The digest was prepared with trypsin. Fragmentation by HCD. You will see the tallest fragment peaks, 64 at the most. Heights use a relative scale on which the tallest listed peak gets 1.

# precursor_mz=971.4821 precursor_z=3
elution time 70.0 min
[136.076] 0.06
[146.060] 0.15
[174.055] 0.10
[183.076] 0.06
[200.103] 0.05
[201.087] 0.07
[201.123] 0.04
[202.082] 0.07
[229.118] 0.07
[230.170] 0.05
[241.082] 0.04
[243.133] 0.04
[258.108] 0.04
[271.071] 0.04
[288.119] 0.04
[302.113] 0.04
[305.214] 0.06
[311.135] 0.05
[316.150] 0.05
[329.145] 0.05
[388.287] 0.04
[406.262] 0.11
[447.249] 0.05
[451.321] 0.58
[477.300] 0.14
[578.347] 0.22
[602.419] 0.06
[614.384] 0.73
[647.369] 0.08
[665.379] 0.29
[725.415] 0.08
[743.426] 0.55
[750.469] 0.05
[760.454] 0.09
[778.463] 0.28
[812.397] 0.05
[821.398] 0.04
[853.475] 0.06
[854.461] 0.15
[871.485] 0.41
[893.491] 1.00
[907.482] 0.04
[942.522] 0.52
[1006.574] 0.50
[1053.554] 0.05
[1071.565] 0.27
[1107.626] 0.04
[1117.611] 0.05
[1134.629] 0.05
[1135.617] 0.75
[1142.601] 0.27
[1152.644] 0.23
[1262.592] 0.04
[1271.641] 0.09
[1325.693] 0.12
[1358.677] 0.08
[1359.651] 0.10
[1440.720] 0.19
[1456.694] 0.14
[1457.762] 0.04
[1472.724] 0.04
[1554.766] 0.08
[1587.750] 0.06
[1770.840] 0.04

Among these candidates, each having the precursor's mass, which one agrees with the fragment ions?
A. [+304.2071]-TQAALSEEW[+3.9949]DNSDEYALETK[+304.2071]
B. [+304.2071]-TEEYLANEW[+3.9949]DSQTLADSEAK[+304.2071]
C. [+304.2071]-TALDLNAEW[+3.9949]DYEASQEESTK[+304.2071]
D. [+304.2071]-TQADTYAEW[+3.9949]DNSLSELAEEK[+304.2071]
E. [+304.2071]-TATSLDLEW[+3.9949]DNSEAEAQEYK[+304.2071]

[+304.2071]-TATSLDLEW[+3.9949]DNSEAEAQEYK[+304.2071], labeled E. The b and y ion matches total 2 for A, 3 for B, 3 for C, 2 for D and 23 for E.

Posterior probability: 90%
Peak labels: y1 = 451.32, y2 = 614.38, y3 = 743.43, y4 = 871.49, y5 = 942.52, y6 = 1071.57, y7 = 1142.60, y8 = 1271.64, y9 = 1358.68, y10 = 1472.72, y11 = 1587.75, b1 = 406.26, b2 = 477.30, b3 = 578.35, b4 = 665.38, b5 = 778.46, b6 = 893.49, b7 = 1006.57, b8 = 1135.62, b9 = 1325.69, b10 = 1440.72, b11 = 1554.77, b13 = 1770.84, y3-H2O = 725.42, y4-H2O = 853.48, y4-NH3 = 854.46, y6-H2O = 1053.55, b4-H2O = 647.37, b5-H2O = 760.45, b8-H2O = 1117.61, a5 = 750.47, a8 = 1107.63, EA-H2O internal = 183.08, AQ internal = 200.10, EA internal = 201.09, SL internal = 201.12, NS internal = 202.08, LD internal = 229.12, LE internal = 243.13, QE internal = 258.11, SEA internal = 288.12, EAQ-H2O internal = 311.14, SLD internal = 316.15, EAQ internal = 329.15, Imm-Y = 136.08, cleaved tag = 305.21